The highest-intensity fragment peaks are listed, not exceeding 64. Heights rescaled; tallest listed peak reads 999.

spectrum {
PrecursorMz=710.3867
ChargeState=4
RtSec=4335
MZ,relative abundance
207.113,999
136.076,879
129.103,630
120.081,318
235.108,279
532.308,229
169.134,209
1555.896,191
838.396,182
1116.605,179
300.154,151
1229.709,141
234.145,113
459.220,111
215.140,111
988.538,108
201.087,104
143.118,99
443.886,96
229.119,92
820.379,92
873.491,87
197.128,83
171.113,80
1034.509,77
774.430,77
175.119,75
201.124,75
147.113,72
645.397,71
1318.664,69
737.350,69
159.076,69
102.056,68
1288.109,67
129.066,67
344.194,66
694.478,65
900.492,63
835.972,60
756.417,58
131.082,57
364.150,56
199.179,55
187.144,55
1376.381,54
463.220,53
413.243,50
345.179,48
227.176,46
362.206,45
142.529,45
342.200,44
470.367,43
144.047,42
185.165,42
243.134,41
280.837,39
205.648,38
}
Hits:
1) SFTSKADTPVYAEVIIKDVELGIQSK | near certain
PTMs: none | Formula: C128H208N30O42 | Calculated monoisotopic mass: 2837.5062 Da | Precursor error: +4.0 ppm | Share of listed intensity explained: 83% | Bonds covered: 14 of 25 | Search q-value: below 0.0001 | Measured neutral mass: 2837.518 Da
Assignments: [(102.056, "imm(E)"), (120.081, "imm(F)"), (129.103, "y1-H2O"), (136.076, "imm(Y)"), (143.118, "internal-LG-CO"), (147.113, "y1"), (169.134, "internal-PV-CO"), (171.113, "internal-LG"), (197.128, "internal-PV"), (199.179, "internal-II-CO"), (201.087, "internal-AE"), (201.124, "internal-EV-CO"), (207.113, "a2"), (215.140, "internal-EL-CO"), (227.176, "internal-II"), (229.119, "internal-EV"), (234.145, "y2"), (235.108, "b2"), (243.134, "internal-EL"), (300.154, "internal-AEV"), (342.200, "internal-EVI"), (344.194, "y3-H2O"), (345.179, "y3-NH3"), (362.206, "y3"), (364.150, "internal-YAE"), (459.220, "b9-H2O²⁺"), (463.220, "internal-VYAE"), (532.308, "y5"), (645.397, "y6"), (737.350, "b7"), (756.417, "y7-H2O"), (774.430, "y7"), (820.379, "b8-H2O"), (838.396, "b8"), (873.491, "y8"), (988.538, "y9"), (1034.509, "b10"), (1116.605, "y10"), (1229.709, "y11")]

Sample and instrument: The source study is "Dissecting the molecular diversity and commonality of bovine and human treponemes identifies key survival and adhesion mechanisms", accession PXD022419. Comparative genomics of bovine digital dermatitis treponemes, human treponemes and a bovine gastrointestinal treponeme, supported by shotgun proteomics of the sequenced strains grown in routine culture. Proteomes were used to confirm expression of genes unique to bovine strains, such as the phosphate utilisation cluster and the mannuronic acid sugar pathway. Sample conditions: material: cell pellet. Digestion of the proteins employed trypsin. The experiment used Q Exactive as its mass spectrometer.